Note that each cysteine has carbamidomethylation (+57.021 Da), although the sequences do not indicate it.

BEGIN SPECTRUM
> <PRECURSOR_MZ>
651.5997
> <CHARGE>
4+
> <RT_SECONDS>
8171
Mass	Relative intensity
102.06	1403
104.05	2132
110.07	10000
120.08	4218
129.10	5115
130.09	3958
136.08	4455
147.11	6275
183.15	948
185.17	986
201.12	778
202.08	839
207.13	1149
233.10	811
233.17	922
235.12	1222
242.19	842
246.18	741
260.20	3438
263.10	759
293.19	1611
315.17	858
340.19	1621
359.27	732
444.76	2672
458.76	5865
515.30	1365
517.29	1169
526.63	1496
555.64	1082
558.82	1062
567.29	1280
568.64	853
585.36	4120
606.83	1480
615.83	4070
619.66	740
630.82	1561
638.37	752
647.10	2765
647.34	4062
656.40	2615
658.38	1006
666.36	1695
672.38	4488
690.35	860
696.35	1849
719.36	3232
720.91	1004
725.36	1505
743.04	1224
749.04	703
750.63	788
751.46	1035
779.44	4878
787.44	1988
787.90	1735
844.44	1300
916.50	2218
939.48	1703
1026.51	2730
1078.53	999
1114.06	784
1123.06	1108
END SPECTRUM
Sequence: [Gln->pyro-Glu]-QELGRVIHLSNLPHSGYSDSAVLK - 99%
Molecular formula: C115H183N33O36; Calculated mass: 2602.3503 Da; Mass error: +7.4 ppm; From protein: Matrin-3 (MATR3, P43243); Position in protein: 492-515; Order taken from the database: Q1-R5, G16-D19
Fragment matches: 102.06 immonium E, 110.07 immonium H, 129.10 y1-H2O+, 130.09 y1-NH3+, 136.08 immonium Y, 147.11 y1+, 201.12 internal LS, 202.08 internal SN, 207.13 internal PH-CO, 235.12 internal PH, 242.19 y2-H2O+, 260.20 y2+, 315.17 internal LSN, 359.27 y3+, 458.76 b8++, 515.30 b9++, 526.63 b14+++, 555.64 b15+++, 558.82 b10++, 567.29 b5+, 606.83 b11-H2O++, 615.83 b11++, 630.82 y12++, 638.37 a6+, 647.10 prec-H2O++++, 647.34 prec-NH3++++, 666.36 b6+, 672.38 b12++, 696.35 b19+++, 720.91 b13++, 725.36 b20+++, 749.04 b21+++, 779.44 b7+, 787.90 y15++, 844.44 y16++, 916.50 b8+, 939.48 y9+, 1026.51 y10+, 1078.53 b20-H2O++, 1114.06 b21-H2O++, 1123.06 b21++

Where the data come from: Biological source: Homo sapiens. The sample: method: Q Exactive, LC-MS/MS. Cleavage enzyme: trypsin. Fragmentation by HCD.